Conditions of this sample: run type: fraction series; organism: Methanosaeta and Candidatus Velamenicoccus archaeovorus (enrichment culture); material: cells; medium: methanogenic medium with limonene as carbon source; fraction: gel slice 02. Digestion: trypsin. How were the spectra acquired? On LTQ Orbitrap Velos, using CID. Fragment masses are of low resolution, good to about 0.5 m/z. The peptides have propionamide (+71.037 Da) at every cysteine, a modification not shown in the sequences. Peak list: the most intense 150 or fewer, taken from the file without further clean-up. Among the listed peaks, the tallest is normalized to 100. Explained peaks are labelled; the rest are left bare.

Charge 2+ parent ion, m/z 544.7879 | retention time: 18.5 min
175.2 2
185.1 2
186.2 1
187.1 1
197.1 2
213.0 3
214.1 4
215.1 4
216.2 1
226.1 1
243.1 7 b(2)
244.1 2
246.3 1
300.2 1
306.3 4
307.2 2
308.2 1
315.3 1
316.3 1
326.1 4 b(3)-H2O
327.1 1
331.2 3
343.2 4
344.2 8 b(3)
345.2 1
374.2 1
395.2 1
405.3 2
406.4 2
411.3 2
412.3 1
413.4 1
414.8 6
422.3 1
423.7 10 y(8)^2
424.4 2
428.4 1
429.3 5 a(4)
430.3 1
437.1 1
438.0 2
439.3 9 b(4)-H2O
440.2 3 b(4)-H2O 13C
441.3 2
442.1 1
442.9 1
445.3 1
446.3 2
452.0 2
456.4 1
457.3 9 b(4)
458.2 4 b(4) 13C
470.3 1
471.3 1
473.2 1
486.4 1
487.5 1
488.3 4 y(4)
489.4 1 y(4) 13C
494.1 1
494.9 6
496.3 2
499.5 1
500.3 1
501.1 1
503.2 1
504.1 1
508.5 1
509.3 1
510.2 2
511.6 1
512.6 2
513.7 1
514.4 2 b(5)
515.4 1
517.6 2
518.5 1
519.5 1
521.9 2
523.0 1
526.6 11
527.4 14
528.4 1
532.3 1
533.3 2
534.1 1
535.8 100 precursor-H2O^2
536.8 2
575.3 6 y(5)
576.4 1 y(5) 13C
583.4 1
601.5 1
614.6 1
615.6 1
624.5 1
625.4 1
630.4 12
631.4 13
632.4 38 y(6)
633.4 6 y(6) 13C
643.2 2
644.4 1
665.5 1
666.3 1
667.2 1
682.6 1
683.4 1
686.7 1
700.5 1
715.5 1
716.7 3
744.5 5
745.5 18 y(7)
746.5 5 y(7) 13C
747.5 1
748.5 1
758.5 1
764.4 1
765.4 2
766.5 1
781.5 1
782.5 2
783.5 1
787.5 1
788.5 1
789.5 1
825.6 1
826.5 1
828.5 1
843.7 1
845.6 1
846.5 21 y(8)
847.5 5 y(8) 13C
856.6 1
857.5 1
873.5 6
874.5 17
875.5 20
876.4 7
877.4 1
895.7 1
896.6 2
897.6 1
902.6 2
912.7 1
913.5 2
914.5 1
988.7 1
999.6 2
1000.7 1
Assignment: LETIGSNQAR (confident)
Elemental formula: C44H77N15O17 | Error: -0.9 ppm | Order taken from the database: L1-E2, N7-R10